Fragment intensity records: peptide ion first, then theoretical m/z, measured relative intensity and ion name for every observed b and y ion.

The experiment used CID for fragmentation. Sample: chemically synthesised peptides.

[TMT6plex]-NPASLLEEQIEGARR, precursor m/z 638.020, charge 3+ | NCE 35
230.143	31	y4²⁺
294.664	2	y5²⁺
331.220	2	y2
344.213	23	b1
351.206	3	y6²⁺
415.236	24	y7²⁺
441.266	3	b2
459.279	9	y4
479.757	37	y8²⁺
512.303	9	b3
544.278	5	y9²⁺
588.321	11	y5
599.335	21	b4
600.820	9	y10²⁺
657.362	4	y11²⁺
700.878	3	y12²⁺
701.405	7	y6
712.419	47	b5
736.397	5	y13²⁺
784.923	100	y14²⁺
825.503	26	b6
829.464	4	y7
869.470	68	b14²⁺
954.546	24	b7
958.506	3	y8
1083.588	13	b8
1087.549	1	y9
1211.647	5	b9
1324.731	1	b10
1453.774	6	b11
1581.832	1	b13

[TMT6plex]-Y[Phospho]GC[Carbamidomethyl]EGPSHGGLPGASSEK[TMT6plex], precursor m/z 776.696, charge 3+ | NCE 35
376.276	12	y1
452.750	9	y7²⁺
473.200	7	b1
505.318	4	y2
509.293	2	y8²⁺
530.221	2	b2
537.803	2	y9²⁺
566.314	3	y10²⁺
592.350	7	y3
599.234	9	b8²⁺
627.744	8	b9²⁺
634.843	5	y11²⁺
656.255	35	b10²⁺
678.359	3	y12²⁺
679.382	14	y4
690.252	6	b3
712.797	71	b11²⁺
726.886	8	y13²⁺
750.419	44	y5
755.397	62	y14²⁺
761.323	10	b12²⁺
789.834	3	b13²⁺
807.441	8	y6
819.295	14	b4
819.918	5	y15²⁺
825.353	10	b14²⁺
868.869	2	b15²⁺
876.316	9	b5
899.933	2	y16²⁺
904.494	100	y7
912.385	2	b16²⁺
928.444	4	y17²⁺
973.369	2	b6
976.906	4	b17²⁺
1017.578	3	y8
1060.401	3	b7
1074.599	5	y9
1131.621	12	y10
1197.460	2	b8
1311.503	1	b10
1424.587	4	b11

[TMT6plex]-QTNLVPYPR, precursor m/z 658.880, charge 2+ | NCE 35
272.172	8	y2
358.229	23	b1
372.724	3	y6²⁺
429.745	2	y7²⁺
435.235	2	y3
459.276	8	b2
532.288	53	y4
573.319	24	b3
631.356	24	y5
686.403	48	b4
744.440	9	y6
785.472	100	b5
858.483	15	y7
882.525	3	b6
959.531	42	y8
1045.588	21	b7
1142.641	11	b8

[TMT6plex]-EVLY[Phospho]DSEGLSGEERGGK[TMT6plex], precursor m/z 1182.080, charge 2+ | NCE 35
359.213	8	b1
376.276	5	y1
433.297	2	y2
458.281	14	b2
490.319	10	y3
571.365	19	b3
609.836	1	y10²⁺
646.420	17	y4
674.357	2	y11²⁺
717.873	6	y12²⁺
775.462	26	y5
814.395	9	b4
896.901	2	y14²⁺
904.505	6	y6
929.422	100	b5
937.425	4	b14²⁺
953.443	9	y15²⁺
961.526	16	y7
965.935	2	b15²⁺
994.446	6	b16²⁺
1002.977	6	y16²⁺
1016.454	6	b6
1048.558	22	y8
1145.496	25	b7
1161.642	8	y9
1202.518	8	b8
1218.664	43	y10
1315.602	12	b9
1347.707	7	y11
1402.634	2	b10
1434.739	90	y12
1459.656	2	b11
1549.766	7	y13
1588.698	10	b12
1717.741	6	b13
1792.795	4	y14
1873.842	3	b14
1905.879	4	y15
1930.863	1	b15
1987.885	3	b16

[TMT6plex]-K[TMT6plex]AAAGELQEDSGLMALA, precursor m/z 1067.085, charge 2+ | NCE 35
587.428	2	b1
614.377	3	b8²⁺
658.465	2	b2
678.898	5	b9²⁺
729.502	2	b3
736.411	29	b10²⁺
779.927	7	b11²⁺
800.539	4	b4
808.438	22	b12²⁺
857.561	1	b5
864.980	58	b13²⁺
930.500	58	b14²⁺
966.019	100	b15²⁺
986.604	6	b6
1022.561	23	b16²⁺
1034.482	3	y10
1099.688	4	b7
1227.746	4	b8
1356.789	3	b9
1471.816	4	b10
1558.848	1	b11
1728.953	1	b13

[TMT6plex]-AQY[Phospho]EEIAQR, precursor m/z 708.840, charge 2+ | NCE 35
301.207	20	b1
303.178	19	y2
373.196	1	y6²⁺
374.215	56	y3
429.266	16	b2
487.299	71	y4
616.341	35	y5
672.296	12	b3
745.384	8	y6
801.338	43	b4
930.381	100	b5
988.414	10	y7
1043.465	88	b6
1114.502	57	b7
1116.472	17	y8
1242.561	43	b8

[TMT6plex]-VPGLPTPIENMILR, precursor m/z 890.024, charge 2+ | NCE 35
329.239	31	b1
483.313	4	b3
493.279	3	y8²⁺
592.329	4	y10²⁺
596.397	15	b4
646.370	8	y5
648.871	2	y11²⁺
725.908	22	y13²⁺
775.413	3	y6
794.497	5	b6
985.550	9	y8
1086.598	1	y9
1133.677	4	b9
1183.650	38	y10
1296.734	2	y11
1353.756	2	y12
1378.760	1	b11
1450.809	100	y13
1491.844	1	b12
1604.928	2	b13

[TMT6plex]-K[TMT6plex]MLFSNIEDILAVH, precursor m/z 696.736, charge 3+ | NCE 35
255.145	3	y2
326.182	2	y3
416.280	3	b3²⁺
489.814	3	b4²⁺
533.330	2	b5²⁺
552.350	4	y5
590.352	7	b6²⁺
646.894	10	b7²⁺
711.415	5	b8²⁺
768.928	81	b9²⁺
796.420	1	y7
825.470	63	b10²⁺
882.013	54	b11²⁺
909.504	2	y8
917.531	100	b12²⁺
967.065	29	b13²⁺

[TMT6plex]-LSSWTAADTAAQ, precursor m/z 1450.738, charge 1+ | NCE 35
430.286	2	b2
517.318	7	b3
703.398	13	b4
804.445	23	b5
875.482	30	b6
946.520	30	b7
1061.547	100	b8
1162.594	28	b9
1233.631	48	b10
1304.668	68	b11

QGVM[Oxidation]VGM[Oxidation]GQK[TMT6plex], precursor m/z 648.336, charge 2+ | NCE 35
285.156	4	b3
376.276	39	y1
432.191	10	b4
504.334	12	y2
506.262	27	y7²⁺
531.260	9	b5
555.796	13	y8²⁺
561.356	56	y3
584.307	17	y9²⁺
588.281	4	b6
708.391	15	y4
735.316	5	b7
765.413	100	y5
792.338	3	b8
864.481	36	y6
920.396	6	b9
1011.516	8	y7

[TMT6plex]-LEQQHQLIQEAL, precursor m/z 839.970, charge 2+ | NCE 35
460.240	3	y4
472.297	3	b2
497.269	14	b6²⁺
540.296	4	y9²⁺
553.811	21	b7²⁺
573.324	2	y5
600.355	3	b3
610.353	20	b8²⁺
674.383	45	b9²⁺
686.408	1	y6
728.414	8	b4
738.904	91	b10²⁺
774.423	100	b11²⁺
814.467	2	y7
865.473	11	b5
951.526	2	y8
993.531	11	b6
1106.616	14	b7
1219.700	28	b8

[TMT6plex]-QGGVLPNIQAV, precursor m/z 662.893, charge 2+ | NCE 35
317.182	10	y3
358.229	2	b1
430.266	2	y4
571.340	21	b4
641.362	75	y6
684.424	100	b5
754.446	16	y7
895.520	6	b7
967.557	3	y10
1008.604	29	b8
1136.662	5	b9